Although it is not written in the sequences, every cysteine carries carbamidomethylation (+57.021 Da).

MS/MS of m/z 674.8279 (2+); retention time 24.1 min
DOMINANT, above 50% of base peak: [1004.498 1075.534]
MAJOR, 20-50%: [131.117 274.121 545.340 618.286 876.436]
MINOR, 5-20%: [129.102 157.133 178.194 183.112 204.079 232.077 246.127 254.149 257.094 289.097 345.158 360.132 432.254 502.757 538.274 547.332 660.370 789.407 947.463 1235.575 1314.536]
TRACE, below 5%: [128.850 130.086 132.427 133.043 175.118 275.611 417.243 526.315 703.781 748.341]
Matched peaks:
y3 +REK	432.25
y4 +I	545.34
y5 +D	660.37
y6 +E	789.41
y7 +S	876.44
y8 +A	947.46
y9 +G	1004.50
y9^2+	502.76
y10 +A	1075.53
y10^2+	538.27
y11 +C	1235.58
y11^2+	618.29
b2 +LC	274.12
b3 +A	345.16
y1-H2O	129.10
y1-NH3	130.09
a2	246.13
internal CA-CO	204.08
internal CA	232.08
internal CAG	289.10
internal CAGA	360.13
Imm-C(cam)	133.04
Best hit: LCAGASEDIREK (almost certain)
Molecular formula: C54H93N17O21S
Backbone bonds with an ion: 9 of 11
Protein's organism: Homo sapiens
Neutral mass: 1347.641 Da
Stretches of unproven order: R10-K12

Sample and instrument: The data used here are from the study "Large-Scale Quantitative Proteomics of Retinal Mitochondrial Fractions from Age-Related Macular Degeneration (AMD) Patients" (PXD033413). This one is from Homo sapiens. Protein digestion was performed with trypsin. Instrument: Orbitrap Fusion Lumos.